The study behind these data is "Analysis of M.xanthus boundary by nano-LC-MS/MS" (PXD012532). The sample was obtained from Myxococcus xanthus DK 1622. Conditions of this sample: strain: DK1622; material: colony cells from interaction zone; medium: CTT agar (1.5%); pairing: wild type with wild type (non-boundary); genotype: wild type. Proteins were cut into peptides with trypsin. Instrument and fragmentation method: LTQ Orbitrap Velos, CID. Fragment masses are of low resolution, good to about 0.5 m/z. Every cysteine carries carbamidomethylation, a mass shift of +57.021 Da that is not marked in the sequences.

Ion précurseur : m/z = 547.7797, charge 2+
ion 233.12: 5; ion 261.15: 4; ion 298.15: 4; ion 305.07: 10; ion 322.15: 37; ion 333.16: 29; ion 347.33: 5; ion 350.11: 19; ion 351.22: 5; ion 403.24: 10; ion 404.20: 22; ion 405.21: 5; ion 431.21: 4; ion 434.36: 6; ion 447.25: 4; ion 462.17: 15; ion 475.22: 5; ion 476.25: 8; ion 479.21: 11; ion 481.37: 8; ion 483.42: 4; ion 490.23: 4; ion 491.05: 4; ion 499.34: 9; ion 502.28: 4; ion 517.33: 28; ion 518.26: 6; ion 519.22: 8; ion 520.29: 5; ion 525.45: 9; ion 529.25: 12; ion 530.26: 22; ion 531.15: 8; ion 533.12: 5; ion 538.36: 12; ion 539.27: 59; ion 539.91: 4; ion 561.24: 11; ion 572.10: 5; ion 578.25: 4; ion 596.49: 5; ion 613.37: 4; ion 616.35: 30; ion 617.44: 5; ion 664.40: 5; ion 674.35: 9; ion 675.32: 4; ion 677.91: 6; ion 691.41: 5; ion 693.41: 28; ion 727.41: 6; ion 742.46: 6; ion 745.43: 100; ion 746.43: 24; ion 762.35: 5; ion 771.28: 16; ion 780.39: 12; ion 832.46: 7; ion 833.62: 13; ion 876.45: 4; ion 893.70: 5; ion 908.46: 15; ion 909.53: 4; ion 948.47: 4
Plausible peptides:
#1 WYEVLAGEK (almost certain, 99%)
Modified residues: none | Formula: C52H75N11O15 | Calculated mass: 1093.5444 Da | Share of listed intensity explained: 51% | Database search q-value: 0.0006 | Measured neutral mass: 1093.545 Da | Specificity: one end was not made by the enzyme
What each peak is: 333.16 (y3), 404.20 (y4), 517.33 (y5), 616.35 (y6), 745.43 (y7), 908.46 (y8), 350.11 (b2), 479.21 (b3), 578.25 (b4), 691.41 (b5), 762.35 (b6), 948.47 (b8), 499.34 (y5-H2O), 727.41 (y7-H2O), 462.17 (b3-NH3), 322.15 (a2), 351.22 (b2 13C), 405.21 (y4 13C), 518.26 (y5 13C), 617.44 (y6 13C), 746.43 (y7 13C), 909.53 (y8 13C)